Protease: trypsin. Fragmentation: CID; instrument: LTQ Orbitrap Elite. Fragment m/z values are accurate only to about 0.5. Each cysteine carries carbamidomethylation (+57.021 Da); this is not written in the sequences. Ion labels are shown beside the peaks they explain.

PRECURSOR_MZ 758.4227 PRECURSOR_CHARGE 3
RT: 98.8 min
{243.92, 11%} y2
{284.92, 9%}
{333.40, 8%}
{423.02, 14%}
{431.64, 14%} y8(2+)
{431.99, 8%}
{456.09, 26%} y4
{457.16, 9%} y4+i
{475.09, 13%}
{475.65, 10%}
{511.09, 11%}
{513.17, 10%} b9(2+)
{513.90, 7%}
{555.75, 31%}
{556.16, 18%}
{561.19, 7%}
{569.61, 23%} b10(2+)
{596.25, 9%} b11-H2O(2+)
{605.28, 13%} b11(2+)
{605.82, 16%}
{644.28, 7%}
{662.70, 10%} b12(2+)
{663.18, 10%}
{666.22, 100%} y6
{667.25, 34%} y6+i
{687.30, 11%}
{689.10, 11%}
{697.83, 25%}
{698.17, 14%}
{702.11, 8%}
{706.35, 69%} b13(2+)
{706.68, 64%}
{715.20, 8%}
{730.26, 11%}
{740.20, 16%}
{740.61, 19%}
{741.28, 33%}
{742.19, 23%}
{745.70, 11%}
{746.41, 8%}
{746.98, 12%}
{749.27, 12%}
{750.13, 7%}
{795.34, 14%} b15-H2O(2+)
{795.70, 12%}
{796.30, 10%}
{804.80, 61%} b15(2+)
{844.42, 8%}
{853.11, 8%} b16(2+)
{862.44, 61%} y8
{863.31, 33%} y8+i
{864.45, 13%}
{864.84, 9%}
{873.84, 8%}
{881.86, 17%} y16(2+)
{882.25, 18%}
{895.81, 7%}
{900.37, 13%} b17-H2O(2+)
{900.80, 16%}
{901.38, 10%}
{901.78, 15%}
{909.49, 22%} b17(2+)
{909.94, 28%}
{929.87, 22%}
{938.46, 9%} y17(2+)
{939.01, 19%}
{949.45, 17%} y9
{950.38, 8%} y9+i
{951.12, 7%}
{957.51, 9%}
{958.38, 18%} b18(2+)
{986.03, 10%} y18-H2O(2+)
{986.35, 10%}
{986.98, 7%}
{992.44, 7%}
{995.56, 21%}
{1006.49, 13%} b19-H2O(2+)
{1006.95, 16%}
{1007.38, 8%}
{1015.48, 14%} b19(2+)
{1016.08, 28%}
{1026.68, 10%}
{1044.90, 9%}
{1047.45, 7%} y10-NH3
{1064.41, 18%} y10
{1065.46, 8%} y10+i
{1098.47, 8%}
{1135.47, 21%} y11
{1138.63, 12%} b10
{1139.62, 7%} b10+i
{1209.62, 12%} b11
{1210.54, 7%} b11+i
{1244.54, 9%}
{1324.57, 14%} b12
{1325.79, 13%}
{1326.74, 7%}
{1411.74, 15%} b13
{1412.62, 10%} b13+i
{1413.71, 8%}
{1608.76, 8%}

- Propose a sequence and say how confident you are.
  ANVILYLHTLADSPVPLPDPK, firm

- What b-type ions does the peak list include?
  b9, b10, b11, b12, b13, b15, b16, b17, b18 and b19.